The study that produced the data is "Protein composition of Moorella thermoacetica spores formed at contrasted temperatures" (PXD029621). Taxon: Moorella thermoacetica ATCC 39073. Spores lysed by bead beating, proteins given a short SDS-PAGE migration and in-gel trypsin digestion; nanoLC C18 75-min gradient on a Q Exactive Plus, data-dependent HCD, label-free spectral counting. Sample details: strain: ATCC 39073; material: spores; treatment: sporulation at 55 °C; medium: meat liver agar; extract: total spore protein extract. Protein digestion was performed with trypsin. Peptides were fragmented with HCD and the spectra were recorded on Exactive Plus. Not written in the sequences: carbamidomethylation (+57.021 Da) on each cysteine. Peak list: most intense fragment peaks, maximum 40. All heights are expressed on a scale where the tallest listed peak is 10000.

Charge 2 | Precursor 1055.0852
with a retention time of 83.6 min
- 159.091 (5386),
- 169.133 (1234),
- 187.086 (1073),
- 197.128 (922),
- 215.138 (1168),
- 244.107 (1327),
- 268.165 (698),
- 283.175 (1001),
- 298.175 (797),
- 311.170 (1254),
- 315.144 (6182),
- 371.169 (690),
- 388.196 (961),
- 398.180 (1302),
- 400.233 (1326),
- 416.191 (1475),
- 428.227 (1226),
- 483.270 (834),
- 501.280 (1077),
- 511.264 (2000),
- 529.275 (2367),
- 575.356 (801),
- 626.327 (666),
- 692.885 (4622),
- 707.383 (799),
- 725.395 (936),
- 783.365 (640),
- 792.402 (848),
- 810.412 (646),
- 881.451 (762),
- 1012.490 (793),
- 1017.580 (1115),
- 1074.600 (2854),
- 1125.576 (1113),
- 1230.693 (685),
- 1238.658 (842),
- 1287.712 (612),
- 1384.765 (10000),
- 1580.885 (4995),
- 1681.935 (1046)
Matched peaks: 159.091 is imm W, 169.133 is PV-CO internal, 197.128 is PV internal, 215.138 is IT internal, 244.107 is GW internal, 298.175 is TPV internal, 311.170 is VPGG internal, 315.144 is b3, 400.233 is a4, 428.227 is b4, 501.280 is a5, 511.264 is b5-H2O, 529.275 is b5, 575.356 is y5, 626.327 is b6, 692.885 is y14²⁺, 707.383 is b7-H2O, 725.395 is b7, 1017.580 is y9, 1074.600 is y10, 1230.693 is y12, 1287.712 is y13, 1384.765 is y14, 1580.885 is y16, 1681.935 is y17
Match: AGWITPVPGGVGPMTIAMLLK (confidence 99%)
Molecular formula: C98H161N23O24S2
Calculated mass: 2108.1526 Da
Share of listed intensity explained: 80%
Bond coverage: 10 of 20
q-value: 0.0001
Protein match: Bifunctional protein FolD (folD, Q2RIB4)
Species: Moorella thermoacetica
Precursor neutral mass: 2108.156 Da
Stretches of unproven order: A1-W3, G10-V11, P13-I16, A17-K21